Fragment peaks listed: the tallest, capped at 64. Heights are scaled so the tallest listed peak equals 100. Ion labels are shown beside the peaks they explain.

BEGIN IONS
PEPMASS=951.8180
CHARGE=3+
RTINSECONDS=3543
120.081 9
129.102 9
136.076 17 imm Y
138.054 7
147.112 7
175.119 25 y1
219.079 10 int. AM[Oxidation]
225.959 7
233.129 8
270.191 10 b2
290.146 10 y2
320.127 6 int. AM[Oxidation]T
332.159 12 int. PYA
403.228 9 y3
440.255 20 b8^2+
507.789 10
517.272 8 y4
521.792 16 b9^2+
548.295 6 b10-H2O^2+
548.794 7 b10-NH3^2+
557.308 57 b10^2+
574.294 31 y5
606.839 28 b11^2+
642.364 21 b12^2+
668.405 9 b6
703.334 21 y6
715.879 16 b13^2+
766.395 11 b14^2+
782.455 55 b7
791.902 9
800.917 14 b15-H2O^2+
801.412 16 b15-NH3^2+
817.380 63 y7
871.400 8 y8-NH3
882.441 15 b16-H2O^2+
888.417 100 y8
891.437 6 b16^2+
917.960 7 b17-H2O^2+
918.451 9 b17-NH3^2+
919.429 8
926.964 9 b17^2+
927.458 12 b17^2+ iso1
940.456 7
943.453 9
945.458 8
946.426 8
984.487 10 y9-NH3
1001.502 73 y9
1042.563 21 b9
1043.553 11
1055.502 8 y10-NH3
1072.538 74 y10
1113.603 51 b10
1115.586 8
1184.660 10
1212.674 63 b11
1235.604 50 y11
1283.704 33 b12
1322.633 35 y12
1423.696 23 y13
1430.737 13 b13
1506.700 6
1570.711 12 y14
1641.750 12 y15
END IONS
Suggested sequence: RLPSLTNPYAVAM[Oxidation]TSYALANEGNLDR, probability 90%
Modified residues: oxidation on M13; Precursor mass error: +6.8 ppm; Share of listed intensity explained: 89%; Bonds covered: 21 of 25; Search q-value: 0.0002; Observed mass: 2852.432 Da

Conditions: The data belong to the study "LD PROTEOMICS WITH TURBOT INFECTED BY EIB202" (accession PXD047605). Derived from Scophthalmus maximus. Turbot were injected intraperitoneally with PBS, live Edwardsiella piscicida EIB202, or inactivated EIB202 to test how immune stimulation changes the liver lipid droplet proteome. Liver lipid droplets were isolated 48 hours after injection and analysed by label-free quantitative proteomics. Liver homogenised in sucrose buffer, lipid droplets purified by ultracentrifugation and washing, proteins extracted; 4D label-free LC-MS/MS on Q Exactive HF. Sample conditions: material: liver lipid droplets; time: 48 hours post-injection; treatment: PBS injection (control). Cleaved with trypsin. Fragment spectra were generated by HCD and measured on Q Exactive HF.